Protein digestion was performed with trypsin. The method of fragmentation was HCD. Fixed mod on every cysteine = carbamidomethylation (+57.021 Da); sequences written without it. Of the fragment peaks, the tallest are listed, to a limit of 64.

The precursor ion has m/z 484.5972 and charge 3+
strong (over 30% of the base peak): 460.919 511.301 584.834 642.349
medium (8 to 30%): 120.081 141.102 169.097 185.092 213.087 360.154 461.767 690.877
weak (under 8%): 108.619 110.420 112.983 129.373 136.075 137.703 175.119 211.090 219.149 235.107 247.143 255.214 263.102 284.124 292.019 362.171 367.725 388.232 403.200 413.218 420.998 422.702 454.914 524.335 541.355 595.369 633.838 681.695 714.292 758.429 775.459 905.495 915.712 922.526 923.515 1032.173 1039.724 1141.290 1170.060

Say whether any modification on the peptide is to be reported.
No, nothing to report.

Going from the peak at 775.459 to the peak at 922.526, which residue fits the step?
The spacing of 147.067 matches phenylalanine (F), whose residue mass is 147.068.

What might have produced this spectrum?
APDFVFYAPRLR
Posterior probability: 99%
Other candidates: none close

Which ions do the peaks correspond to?
642.35 → y10++
584.83 → y9++
460.92 → y11+++
511.30 → y8++
213.09 → int. PD
461.77 → y7++
690.88 → y11++
141.10 → a2
185.09 → int. PD-CO
169.10 → b2
120.08 → immonium F
360.15 → int. PDF
284.12 → b3
235.11 → int. YA
263.10 → int. DF
136.08 → immonium Y
388.23 → y6++
758.43 → y6-NH3
905.50 → y7-NH3
362.17 → int. DFV
595.37 → y5-NH3
922.53 → y7
775.46 → y6
219.15 → int. FV-CO
524.34 → y4-NH3
247.14 → int. FV
541.36 → y4
175.12 → y1
633.84 → y10-NH3++